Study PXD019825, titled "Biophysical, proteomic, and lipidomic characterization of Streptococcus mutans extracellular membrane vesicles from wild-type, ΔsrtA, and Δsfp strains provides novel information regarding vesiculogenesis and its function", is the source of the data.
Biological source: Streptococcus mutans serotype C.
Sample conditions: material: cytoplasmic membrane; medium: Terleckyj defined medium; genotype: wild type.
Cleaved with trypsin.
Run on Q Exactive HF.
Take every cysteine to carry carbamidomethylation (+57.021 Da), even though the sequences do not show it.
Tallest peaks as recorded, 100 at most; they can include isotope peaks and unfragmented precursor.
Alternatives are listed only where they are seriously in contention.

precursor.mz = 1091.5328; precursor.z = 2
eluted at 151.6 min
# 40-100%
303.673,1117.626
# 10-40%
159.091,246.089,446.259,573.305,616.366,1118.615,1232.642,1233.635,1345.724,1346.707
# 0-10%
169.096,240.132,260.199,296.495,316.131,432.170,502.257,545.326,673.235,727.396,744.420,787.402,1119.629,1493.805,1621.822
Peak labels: imm. W = 159.091, b2 = 246.089, y2 = 260.199, b3 = 432.170, y4 = 446.259, y5 = 545.326, y6 = 616.366, b5-17 = 673.235, y7-17 = 727.396, y7 = 744.420, y10 = 1117.626, y11 = 1232.642, y11 iso1 = 1233.635, y12 = 1345.724, y14 = 1621.822
Likeliest peptide: MNWEEFLDPYIQAVGELK - very strong, 99%
Modified residues: none | Theoretical neutral mass: 2181.0452 Da | Precursor error: +2.7 ppm | Matched intensity: 62% | Protein: GTP pyrophosphokinase family protein (IGS65_003010, A0AAX1K4L0) | Organism: Streptococcus mutans | Measured neutral mass: 2181.051 Da | Stretches of unproven order: M1-N2, E5-F6, P9-I11, G15-E16, L17-K18